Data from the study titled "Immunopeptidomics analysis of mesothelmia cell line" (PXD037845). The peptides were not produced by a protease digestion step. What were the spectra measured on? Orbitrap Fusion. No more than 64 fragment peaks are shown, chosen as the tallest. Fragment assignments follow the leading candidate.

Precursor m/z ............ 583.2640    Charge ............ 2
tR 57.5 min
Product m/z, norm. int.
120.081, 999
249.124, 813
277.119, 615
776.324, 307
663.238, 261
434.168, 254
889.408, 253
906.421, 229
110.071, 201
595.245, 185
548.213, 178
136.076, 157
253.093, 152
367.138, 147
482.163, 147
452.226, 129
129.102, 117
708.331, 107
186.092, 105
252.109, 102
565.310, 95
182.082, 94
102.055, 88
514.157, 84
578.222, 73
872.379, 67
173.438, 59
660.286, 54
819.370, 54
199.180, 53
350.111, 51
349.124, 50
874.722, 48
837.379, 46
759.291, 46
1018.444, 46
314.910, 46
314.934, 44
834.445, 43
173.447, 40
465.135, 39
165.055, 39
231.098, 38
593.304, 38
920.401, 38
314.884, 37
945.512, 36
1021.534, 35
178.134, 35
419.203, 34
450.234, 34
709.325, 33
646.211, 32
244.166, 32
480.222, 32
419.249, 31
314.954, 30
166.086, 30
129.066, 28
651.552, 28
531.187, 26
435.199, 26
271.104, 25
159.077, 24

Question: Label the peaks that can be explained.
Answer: 120.08 -> imm(F), 249.12 -> a2, 277.12 -> b2, 776.32 -> y6, 663.24 -> y5, 434.17 -> y3, 889.41 -> y7, 110.07 -> imm(H), 548.21 -> y4, 136.08 -> imm(Y), 253.09 -> HD internal, 367.14 -> DNH internal, 482.16 -> DNHD internal, 252.11 -> NH internal, 182.08 -> y1, 102.06 -> imm(E), 872.38 -> y7-NH3, 759.29 -> y6-NH3, 1018.44 -> y8, 646.21 -> y5-NH3, 480.22 -> IDNH internal, 531.19 -> y4-NH3

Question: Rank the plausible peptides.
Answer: FEIIDNHDY (99%)